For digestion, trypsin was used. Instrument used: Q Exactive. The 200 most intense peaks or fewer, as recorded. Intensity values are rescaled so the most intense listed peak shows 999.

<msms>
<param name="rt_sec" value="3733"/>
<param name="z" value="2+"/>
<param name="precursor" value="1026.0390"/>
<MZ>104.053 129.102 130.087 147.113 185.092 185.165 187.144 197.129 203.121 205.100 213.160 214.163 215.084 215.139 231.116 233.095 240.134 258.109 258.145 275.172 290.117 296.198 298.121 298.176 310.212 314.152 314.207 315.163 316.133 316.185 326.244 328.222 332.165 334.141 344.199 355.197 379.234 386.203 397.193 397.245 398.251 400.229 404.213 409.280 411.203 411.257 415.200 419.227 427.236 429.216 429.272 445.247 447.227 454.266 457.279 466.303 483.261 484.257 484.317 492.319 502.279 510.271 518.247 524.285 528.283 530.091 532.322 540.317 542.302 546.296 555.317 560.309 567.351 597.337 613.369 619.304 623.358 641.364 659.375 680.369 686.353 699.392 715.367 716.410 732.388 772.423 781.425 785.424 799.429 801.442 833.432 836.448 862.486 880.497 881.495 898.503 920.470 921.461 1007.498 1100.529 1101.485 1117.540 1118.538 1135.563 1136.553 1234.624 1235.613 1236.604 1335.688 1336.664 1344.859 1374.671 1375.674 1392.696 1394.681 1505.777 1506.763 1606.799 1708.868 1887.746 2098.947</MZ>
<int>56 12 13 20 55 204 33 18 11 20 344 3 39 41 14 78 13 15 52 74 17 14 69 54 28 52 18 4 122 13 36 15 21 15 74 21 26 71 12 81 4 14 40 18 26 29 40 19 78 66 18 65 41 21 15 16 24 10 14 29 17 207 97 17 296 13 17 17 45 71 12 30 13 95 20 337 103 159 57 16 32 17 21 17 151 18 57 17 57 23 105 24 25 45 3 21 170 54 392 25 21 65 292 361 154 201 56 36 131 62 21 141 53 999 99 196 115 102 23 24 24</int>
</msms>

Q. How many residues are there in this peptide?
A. 19 residues long.

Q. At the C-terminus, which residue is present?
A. Residue: lysine (K).

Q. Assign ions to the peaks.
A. 147.11 y1+ +K; 275.17 y2+ +Q; 404.21 y3+ +E; 619.30 y5+ +TN; 732.39 y6+ +L; 833.43 y7+ +T; 920.47 y8+ +S; 1007.50 y9+ +S; 1135.56 y10+ +Q; 1234.62 y11+ +V; 1335.69 y12+ +T; 1392.70 y13+ +G; 1505.78 y14+ +I; 213.16 b2+ +LV; 344.20 b3+ +M; 445.25 b4+ +T; 546.30 b5+ +T; 659.38 b6+ +I; 129.10 y1-H2O+; 130.09 y1-NH3+; 258.15 y2-NH3+; 386.20 y3-H2O+; 715.37 y6-NH3+; 1117.54 y10-H2O+; 1118.54 y10-NH3+; 1374.67 y13-H2O+; 427.24 b4-H2O+; 528.28 b5-H2O+; 641.36 b6-H2O+; 799.43 b8-H2O+; 898.50 b9-H2O+; 185.17 a2+; 187.14 int. TI-CO; 197.13 int. TI-H2O; 203.12 int. VM-CO; 205.10 int. MT-CO; 215.08 int. MT-H2O; 215.14 int. TI; 231.12 int. VM; 233.10 int. MT; 258.11 int. EQ; 298.18 int. TTI-H2O; 314.15 int. VMT-H2O; 316.13 int. MTT-H2O; 316.19 int. TTI; 332.17 int. VMT; 334.14 int. MTT; 447.23 int. MTTI; 104.05 imm. M; 214.16 b2+ iso1; 1375.67 y13-H2O+ iso1

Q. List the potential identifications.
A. LVMTTIGTVQSSTLTNEQK (99%)